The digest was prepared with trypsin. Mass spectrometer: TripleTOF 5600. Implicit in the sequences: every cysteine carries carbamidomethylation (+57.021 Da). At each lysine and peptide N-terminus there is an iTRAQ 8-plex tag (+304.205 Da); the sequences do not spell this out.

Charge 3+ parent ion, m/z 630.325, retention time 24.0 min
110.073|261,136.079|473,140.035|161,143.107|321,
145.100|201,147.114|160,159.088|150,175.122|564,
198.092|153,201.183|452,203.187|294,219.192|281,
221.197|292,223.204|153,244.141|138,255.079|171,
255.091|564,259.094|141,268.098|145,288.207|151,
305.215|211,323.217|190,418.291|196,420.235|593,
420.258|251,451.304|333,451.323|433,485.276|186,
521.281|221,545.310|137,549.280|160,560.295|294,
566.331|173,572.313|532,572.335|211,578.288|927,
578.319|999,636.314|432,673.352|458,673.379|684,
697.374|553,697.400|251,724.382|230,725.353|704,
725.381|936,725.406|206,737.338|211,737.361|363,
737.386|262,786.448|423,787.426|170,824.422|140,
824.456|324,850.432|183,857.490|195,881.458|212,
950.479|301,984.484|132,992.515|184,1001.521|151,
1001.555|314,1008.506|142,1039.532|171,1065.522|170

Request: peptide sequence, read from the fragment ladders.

The 3+ precursor ion, m/z 630.325, has neutral mass 1887.953 Da.

y ions: C-terminus first, starting mass water plus a proton (19.018):
y1 175.122: +156.104 = R
y2 288.207: +113.085 = L/I
y4 549.280: +261.073 = a gap that fits C(+57.02) + T, or M(+15.99) + N (order open)
y5 636.314: +87.034 = S
y6 737.361: +101.047 = T
y7 850.432: +113.071 = L/I
y9 1008.506: +158.074 = a gap that fits A + S, or G + T (order open)
y10 1065.522: +57.016 = G
Difference between MH+ and the last y ion: 823.44 = unidentified residues

The b-ion series, read from the N-terminus, with a start of 1.007 (one proton):
b1 420.235: +419.228 = D with the terminal +304.21
b2 521.281: +101.046 = T
b3 578.319: +57.038 = G
b4 725.381: +147.062 = F
b5 824.456: +99.075 = V
b6 881.458: +57.002 = G
b8 1039.532: +158.074 = a gap that fits A + S, or G + T (order open)

Result: DTGFVG[158.074]LTS[261.073]LR, incomplete where a mass is shown. L = Leu or Ile.

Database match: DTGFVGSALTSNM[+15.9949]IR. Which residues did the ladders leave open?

SA accounts for the 158.074 gap (calc. 158.069).
NM[+15.9949] accounts for the 261.073 gap (calc. 261.078).
Whole peptide: calculated 1887.967 Da, measured 1887.953.

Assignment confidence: confident
Interpreted peaks: 578.32 is b(3), 725.38 is b(4), 420.24 is b(1), 175.12 is y(1), 572.31 is y(5)-CH4SO, 636.31 is y(5), 786.45 is y(7)-CH4SO, 737.36 is y(6), 824.46 is b(5), 950.48 is b(7)-H2O, 560.30 is b(3)-H2O, 521.28 is b(2), 881.46 is b(6), 850.43 is y(7), 1039.53 is b(8), 1065.52 is y(10), 549.28 is y(4), 288.21 is y(2), 1008.51 is y(9)